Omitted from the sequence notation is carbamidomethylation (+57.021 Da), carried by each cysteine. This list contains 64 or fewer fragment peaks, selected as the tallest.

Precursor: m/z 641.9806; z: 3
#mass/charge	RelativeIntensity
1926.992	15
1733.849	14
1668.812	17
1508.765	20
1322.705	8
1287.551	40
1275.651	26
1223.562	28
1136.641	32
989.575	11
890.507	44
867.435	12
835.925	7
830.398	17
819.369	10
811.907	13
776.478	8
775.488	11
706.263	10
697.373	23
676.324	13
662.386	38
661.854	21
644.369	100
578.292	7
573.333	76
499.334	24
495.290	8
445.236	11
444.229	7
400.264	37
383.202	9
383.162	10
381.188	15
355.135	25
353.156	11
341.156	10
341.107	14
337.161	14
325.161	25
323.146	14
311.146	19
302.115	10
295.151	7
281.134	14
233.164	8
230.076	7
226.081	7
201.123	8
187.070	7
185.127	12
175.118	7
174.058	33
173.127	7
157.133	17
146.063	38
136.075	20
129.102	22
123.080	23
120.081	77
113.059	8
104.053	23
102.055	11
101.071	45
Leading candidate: (ac)-MQNDAGEFVDLYVPRK (0.99)
Modified residues: acetylation on the N-terminus; Precursor mass error: +0.2 ppm; Intensity explained: 43%; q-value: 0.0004; Neutral mass: 1922.920 Da
Peak annotations: 101.07 is imm Q; 102.06 is imm E; 104.05 is imm M; 120.08 is imm F; 129.10 is y1-H2O; 136.08 is imm Y; 146.06 is a1; 174.06 is b1; 187.07 is int(DA); 230.08 is int(ND); 302.12 is b2; 400.26 is y3; 495.29 is y8++; 499.33 is y4; 661.85 is y11++; 697.37 is y12++; 811.91 is y14++; 890.51 is y7; 989.58 is y8; 1136.64 is y9; 1322.71 is y11; 1508.77 is y13; 1733.85 is y15-NH3

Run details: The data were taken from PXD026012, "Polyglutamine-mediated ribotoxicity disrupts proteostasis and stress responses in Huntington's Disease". Species listed for the study: Homo sapiens and Mus musculus. The sample: method: HCD, Orbitrap MS/MS peak list (MaxQuant). Proteolytic enzyme: trypsin. Fragment m/z values are singly charged equivalents where a charge could be assigned, and as recorded otherwise.